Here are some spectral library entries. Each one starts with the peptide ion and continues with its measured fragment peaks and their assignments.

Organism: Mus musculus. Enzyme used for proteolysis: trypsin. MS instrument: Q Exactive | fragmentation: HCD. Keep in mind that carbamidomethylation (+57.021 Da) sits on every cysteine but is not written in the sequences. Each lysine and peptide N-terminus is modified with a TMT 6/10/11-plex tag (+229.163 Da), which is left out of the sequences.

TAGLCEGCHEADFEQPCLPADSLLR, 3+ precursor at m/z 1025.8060
110.0717 / 100 <imm H>
115.0870 / 7
120.0812 / 10 <imm F>
133.0433 / 14 <imm C(cam)>
175.1191 / 42 <y1>
183.1495 / 7
228.1347 / 7
230.1704 / 52 <cleaved tag>
249.0984 / 8 <int. HE-H2O>
258.0909 / 17 <int. PC>
267.1090 / 12 <int. HE>
284.1243 / 13 <int. PAD>
287.1921 / 8
303.2237 / 8 <a1>
331.2182 / 18 <b1>
371.1757 / 8 <int. PCL>
376.2760 / 14
402.2550 / 15 <b2>
429.7761 / 11
444.2664 / 9
453.1736 / 13 <int. HEAD>
459.2769 / 27 <b3>
465.3137 / 28
479.3109 / 32
485.3289 / 7
488.3196 / 83 <y4>
514.8479 / 9
528.8455 / 28
544.3667 / 10 <a4>
561.2999 / 31
562.7723 / 14
572.3612 / 34 <b4>
577.3716 / 7
594.2791 / 33
608.2770 / 29 <b9 2+>
633.9140 / 10
641.3826 / 8
658.8000 / 15
672.7978 / 56 <b10 2+>
704.3961 / 7 <a5>
708.3167 / 20 <b11 2+>
732.3920 / 20 <b5>
741.9479 / 7
765.8300 / 60 <b12 2+>
771.4363 / 51 <y7>
802.4761 / 9
825.3696 / 7
833.4401 / 7 <a6>
846.4321 / 7
861.4347 / 26 <b6>
884.5211 / 11 <y8>
903.8854 / 12 <b14 2+>
918.4556 / 26 <b7>
942.0423 / 9
955.0356 / 9
957.6132 / 10
967.9148 / 7 <b15 2+>
987.4695 / 11
1044.5530 / 7 <y9>
1050.4937 / 20 <a8>
1056.6858 / 7
1078.4868 / 42 <b8>
1141.6049 / 48 <y10>
1252.6401 / 9 <y11-NH3>
P(correct): 0.90

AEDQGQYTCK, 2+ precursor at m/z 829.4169
100.0973 / 2
100.1038 / 2
158.1178 / 14
158.1364 / 3
173.1500 / 3
176.1599 / 6
184.1333 / 3
186.0765 / 2
186.1530 / 6
188.1283 / 8
188.1602 / 10
230.1394 / 2
230.1704 / 100 <cleaved tag>
230.1823 / 3
273.2128 / 14 <a1>
287.1918 / 8
301.2074 / 23 <b1>
376.2758 / 26 <y1>
388.2394 / 11
402.2553 / 12 <a2>
416.2351 / 21
430.2506 / 18 <b2>
448.2600 / 3
473.2935 / 8
536.3072 / 17 <y2>
545.2775 / 73 <b3>
546.3456 / 44
554.3148 / 9
558.2155 / 2
562.3024 / 2
637.3554 / 18 <y3>
642.8394 / 2
645.3398 / 2 <a4>
673.3378 / 9 <b4>
702.4348 / 10
730.3563 / 7 <b5>
747.3792 / 4
782.4095 / 2 <y4-H2O>
800.4166 / 12 <y4>
807.9035 / 2
820.4109 / 3 <prec-H2O 2+>
820.9120 / 9
821.4027 / 2
836.4477 / 2
858.4164 / 17 <b6>
911.4528 / 2 <y5-NH3>
957.4476 / 14
985.4985 / 9 <y6>
993.4775 / 2
994.4839 / 5
1014.4659 / 6
1021.4760 / 5 <b7>
1085.5358 / 2
1095.5430 / 3 <y7-H2O>
1096.5323 / 8 <y7-NH3>
1113.5515 / 10 <y7>
1228.5835 / 2 <y8>
1300.5819 / 2
1428.6592 / 2
1482.6818 / 3
1499.6927 / 2
1500.7007 / 12
1501.6960 / 15
1502.7201 / 12
P(correct): 0.99

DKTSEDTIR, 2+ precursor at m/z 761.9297
116.0711 / 9
142.0866 / 11
144.1019 / 8
158.0927 / 11 <y1-NH3>
158.1178 / 100
158.1362 / 4
160.0972 / 4
170.1177 / 9
172.1335 / 8
175.1192 / 42 <y1>
184.1334 / 13
186.0764 / 58
186.1127 / 5
187.1446 / 6
188.1284 / 35
188.1601 / 4
200.1284 / 11
202.1191 / 8
202.1440 / 12
212.1284 / 6
215.1395 / 4
218.1391 / 6
228.1598 / 5
230.1137 / 5
230.1389 / 7
230.1705 / 41 <cleaved tag>
244.1546 / 9
248.1812 / 8
273.2126 / 10
288.2036 / 5 <y2>
322.1875 / 23
329.1710 / 31
333.2028 / 4
345.1977 / 30 <b1>
347.2181 / 7
367.2706 / 17
373.1973 / 39
375.2494 / 22
377.1927 / 8
389.2510 / 50 <y3>
417.2604 / 4
504.2787 / 13 <y4>
567.8063 / 26 <b6 2+>
589.8335 / 24 <y8 2+>
609.3253 / 5 <b7-H2O 2+>
618.3300 / 6 <b7 2+>
674.8693 / 5 <b8 2+>
675.3752 / 5 <b8 2+ 13C>
684.3718 / 4
704.3201 / 4
731.9113 / 4
739.9173 / 7
752.9247 / 8 <prec-H2O 2+>
790.4171 / 7
979.4865 / 4
1023.5344 / 4
1028.5023 / 4
1134.6052 / 16 <b6>
1178.6598 / 4 <y8>
1347.6959 / 4
1348.7137 / 5
1364.7245 / 8
1365.7255 / 17
1367.7338 / 17
P(correct): 0.99

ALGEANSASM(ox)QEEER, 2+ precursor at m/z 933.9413
100.2717 / 4
112.0873 / 4 <imm R-NH3>
116.0712 / 5
158.0927 / 7 <y1-NH3>
158.1176 / 32
170.1179 / 7
175.1193 / 30 <y1>
176.1594 / 5
184.1337 / 7
186.0765 / 14
188.1281 / 12
188.1597 / 7
200.1283 / 5
202.1440 / 5
230.1380 / 4
230.1706 / 83 <cleaved tag>
235.1191 / 5
241.0828 / 4
269.1242 / 4
273.2129 / 35 <a1>
301.2079 / 70 <b1>
304.1621 / 32 <y2>
329.1716 / 12
373.1974 / 14
375.2489 / 12
386.2972 / 7 <a2>
398.1664 / 4
414.2910 / 23 <b2>
427.7360 / 4
433.2056 / 5 <y3>
436.7371 / 5
471.3134 / 15 <b3>
520.3254 / 4
562.3732 / 4
563.3748 / 5
570.2498 / 4
572.3624 / 14 <a4>
600.3570 / 26 <b4>
668.3089 / 4
747.3270 / 5
773.3419 / 5 <y6-CH4SO>
785.4352 / 19 <b6>
800.3909 / 5
859.4166 / 15
872.4688 / 5 <b7>
879.9239 / 4
892.7198 / 4
893.4312 / 21
899.4144 / 6
900.4140 / 13
901.9401 / 100 <prec-CH4SO 2+>
931.4141 / 7 <y8-CH4SO>
943.5069 / 13 <b8>
959.8079 / 4
1030.5358 / 5 <b9>
1061.0952 / 4
1203.5162 / 9
1284.6204 / 4
1323.7173 / 4
1389.5836 / 13 <y13-CH4SO>
1390.5842 / 17 <y13-CH4SO 13C>
1502.6610 / 11
1646.7552 / 12
1649.7457 / 5
P(correct): 0.99